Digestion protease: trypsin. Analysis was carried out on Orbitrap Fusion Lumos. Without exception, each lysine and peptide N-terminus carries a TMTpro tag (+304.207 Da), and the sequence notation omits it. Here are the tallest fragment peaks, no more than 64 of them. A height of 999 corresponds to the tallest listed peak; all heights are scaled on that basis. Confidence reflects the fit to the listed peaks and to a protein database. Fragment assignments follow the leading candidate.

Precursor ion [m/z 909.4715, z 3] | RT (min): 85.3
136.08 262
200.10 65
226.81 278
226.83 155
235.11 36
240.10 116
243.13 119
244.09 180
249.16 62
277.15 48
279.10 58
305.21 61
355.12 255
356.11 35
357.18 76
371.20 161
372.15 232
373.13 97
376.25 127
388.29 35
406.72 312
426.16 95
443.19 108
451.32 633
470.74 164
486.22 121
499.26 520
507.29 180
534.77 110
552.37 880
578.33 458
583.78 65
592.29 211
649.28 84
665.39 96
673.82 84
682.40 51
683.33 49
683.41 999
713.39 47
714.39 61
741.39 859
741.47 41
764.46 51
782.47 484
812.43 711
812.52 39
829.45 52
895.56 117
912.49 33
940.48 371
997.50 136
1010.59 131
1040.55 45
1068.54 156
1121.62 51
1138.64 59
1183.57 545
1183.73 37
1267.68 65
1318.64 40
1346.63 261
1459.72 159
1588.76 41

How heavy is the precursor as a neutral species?
2725.393 Da, obtained as 3 × (m/z − 1.00728).

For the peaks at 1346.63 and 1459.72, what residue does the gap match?
The two peaks differ by 113.09; this matches leucine or isoleucine (L/I), residue mass 113.08.

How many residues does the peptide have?
Number of residues: 19.

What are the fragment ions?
[(451.32, "y1 +K"), (552.37, "y2 +T"), (683.41, "y3 +M"), (782.47, "y4 +V"), (895.56, "y5 +L"), (1010.59, "y6 +D"), (1138.64, "y7 +Q"), (1267.68, "y8 +E"), (376.25, "b1 +A"), (507.29, "b2 +M"), (578.33, "b3 +A"), (741.39, "b4 +Y"), (812.43, "b5 +A"), (940.48, "b6 +Q"), (997.50, "b7 +G"), (1068.54, "b8 +A"), (1183.57, "b9 +D"), (1346.63, "b10 +Y"), (1459.72, "b11 +L"), (1588.76, "b12 +E"), (665.39, "y3-18"), (764.46, "y4-18"), (1121.62, "y7-17"), (713.39, "a4"), (912.49, "a6"), (1040.55, "a8"), (1318.64, "a10"), (200.10, "internal-AQ"), (235.11, "internal-AY"), (243.13, "internal-LE"), (244.09, "internal-QD"), (249.16, "internal-YL-28"), (277.15, "internal-YL"), (279.10, "internal-DY"), (355.12, "internal-EQD-18"), (357.18, "internal-QDL"), (372.15, "internal-QGAD"), (373.13, "internal-EQD"), (486.22, "internal-LEQD"), (136.08, "immonium Y"), (305.21, "whole tag")]

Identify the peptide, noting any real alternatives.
{"AMAYAQGADYLEQDLVMTK": "99%"}

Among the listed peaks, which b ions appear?
b1, b2, b3, b4, b5, b6, b7, b8, b9, b10, b11 and b12.